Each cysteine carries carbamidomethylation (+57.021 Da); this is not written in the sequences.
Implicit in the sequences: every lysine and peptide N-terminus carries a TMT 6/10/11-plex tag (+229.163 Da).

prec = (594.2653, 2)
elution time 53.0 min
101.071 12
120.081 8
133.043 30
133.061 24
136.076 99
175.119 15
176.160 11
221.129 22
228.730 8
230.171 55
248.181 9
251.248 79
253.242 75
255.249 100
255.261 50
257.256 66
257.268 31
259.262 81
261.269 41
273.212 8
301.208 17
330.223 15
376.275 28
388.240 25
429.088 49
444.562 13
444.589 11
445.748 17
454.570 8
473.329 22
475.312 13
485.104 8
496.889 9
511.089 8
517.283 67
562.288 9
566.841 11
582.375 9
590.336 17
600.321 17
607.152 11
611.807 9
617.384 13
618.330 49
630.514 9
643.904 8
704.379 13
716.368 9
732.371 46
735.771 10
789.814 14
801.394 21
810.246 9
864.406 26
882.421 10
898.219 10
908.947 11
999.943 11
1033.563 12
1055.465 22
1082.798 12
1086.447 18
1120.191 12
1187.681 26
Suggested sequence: ASETNCYN
Est. probability: 98%
Next best: nothing close
Share of listed intensity explained: 31%
Neutral mass: 1186.516 Da
Cleavage: one end was not made by the enzyme
Order not shown by the fragments: C6-Y7
Labelled peaks: 133.061 y1 | 301.208 b1 | 388.240 b2 | 517.283 b3 | 618.330 b4 | 732.371 b5 | 1055.465 b7 | 600.321 b4-H2O | 273.212 a1 | 590.336 a4 | 704.379 a5 | 133.043 immonium C(cam) | 136.076 immonium Y | 230.171 cleaved tag

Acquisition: The sample is from Cyprinodon variegatus. The sample: run type: fraction series; material: liver; sex: male; TMT mix: 5 ethinyl estradiol 100 ng/L pools and 5 solvent control (DMSO) pools; time: 7 days exposure. The digesting enzyme was trypsin. For these measurements the instrument was LTQ Orbitrap Elite.